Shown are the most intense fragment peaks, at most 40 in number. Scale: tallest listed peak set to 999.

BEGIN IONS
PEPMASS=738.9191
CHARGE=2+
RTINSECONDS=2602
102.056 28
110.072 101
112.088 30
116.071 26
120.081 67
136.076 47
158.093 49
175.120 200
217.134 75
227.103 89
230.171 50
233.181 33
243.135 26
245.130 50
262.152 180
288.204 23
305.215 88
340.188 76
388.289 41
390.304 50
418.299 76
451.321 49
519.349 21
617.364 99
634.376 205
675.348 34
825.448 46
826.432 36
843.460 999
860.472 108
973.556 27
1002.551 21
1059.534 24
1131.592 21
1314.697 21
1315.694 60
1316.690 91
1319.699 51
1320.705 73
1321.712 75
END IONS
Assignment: (+304.21)-ITDPEILESR
ID confidence: 99%
Mods: a TMTpro tag on the N-terminus
Elemental formula: C58[13C]7H110N14[15N]2O22
Share of listed intensity explained: 71%
Backbone bonds with an ion: 7 of 9
Species: Mus musculus
Ions assigned:
175.12,y1
262.15,y2
617.36,y5
843.46,y7
1059.53,y9
418.30,b1
519.35,b2
634.38,b3
860.47,b5
973.56,b6
158.09,y1-NH3
825.45,y7-H2O
826.43,y7-NH3
390.30,a1
227.10,internal PE
243.14,internal EI
340.19,internal PEI
102.06,Imm-E
112.09,Imm-R-NH3
305.22,intact tag

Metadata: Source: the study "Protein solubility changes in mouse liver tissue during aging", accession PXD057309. The biological source of the sample is Mus musculus. Liver fractions run on short gels, in-gel trypsin digestion, TMT 18-plex labelling, pooled, basic pH reverse-phase offline fractionation, nano C18 acidic LC-MS/MS (90 min) in data-dependent HCD mode. Protein cleavage by trypsin. Fragment spectra were generated by HCD and measured on Orbitrap Exploris 480.